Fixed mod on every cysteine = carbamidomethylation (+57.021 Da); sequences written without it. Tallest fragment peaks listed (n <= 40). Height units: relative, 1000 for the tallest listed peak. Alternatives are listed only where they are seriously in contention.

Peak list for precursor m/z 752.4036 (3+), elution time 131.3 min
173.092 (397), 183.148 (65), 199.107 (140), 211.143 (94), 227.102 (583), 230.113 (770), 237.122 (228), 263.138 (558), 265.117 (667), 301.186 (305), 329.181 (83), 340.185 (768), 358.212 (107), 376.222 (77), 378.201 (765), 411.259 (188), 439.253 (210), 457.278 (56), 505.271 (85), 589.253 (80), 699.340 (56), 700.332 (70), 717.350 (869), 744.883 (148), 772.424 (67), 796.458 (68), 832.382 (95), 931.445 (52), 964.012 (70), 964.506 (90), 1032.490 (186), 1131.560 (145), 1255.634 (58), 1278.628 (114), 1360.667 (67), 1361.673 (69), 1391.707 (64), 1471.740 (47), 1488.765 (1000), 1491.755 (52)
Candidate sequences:
1) TAGVPELVPLFVTVDPDRDSK	secure, 99%
PTMs: none | Elemental formula: C101H163N25O33 | Calculated monoisotopic mass: 2254.1845 Da | Mass error: +2.0 ppm | Explained intensity: 69% | Bonds covered: 12 of 20 | Taxon: Mytilus edulis | Neutral mass: 2254.189 Da | Order not shown by the fragments: T1-A2, P5-V8, P16-D17, R18-K21
Fragment matches: y13 1488.765, y6 717.350, b3 230.113, internal PEL 340.185, internal PE 227.102, b2 173.092, a4 301.186, internal VPEL 439.253, y9 1032.490, y13^2+ 744.883, y10 1131.560, internal PE-CO 199.107, y11 1278.628, internal PLF 358.212, y7 832.382, internal PL 211.143, y17^2+ isotope 964.506, y4 505.271, b4 329.181, y17^2+ 964.012, internal PL-CO 183.148, y12 1391.707, y6-H2O 699.340, internal VPLF 457.278, y8 931.445, y13-NH3 1471.740

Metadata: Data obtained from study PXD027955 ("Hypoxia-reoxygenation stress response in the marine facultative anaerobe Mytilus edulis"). The biological source of the sample is Mytilus edulis. Sample details: material: digestive gland mitochondria; extract: phosphoprotein enrichment; treatment: hypoxia-reoxygenation (10 min anoxia, 15 min reoxygenation). Digestion: trypsin. Measured on Q Exactive.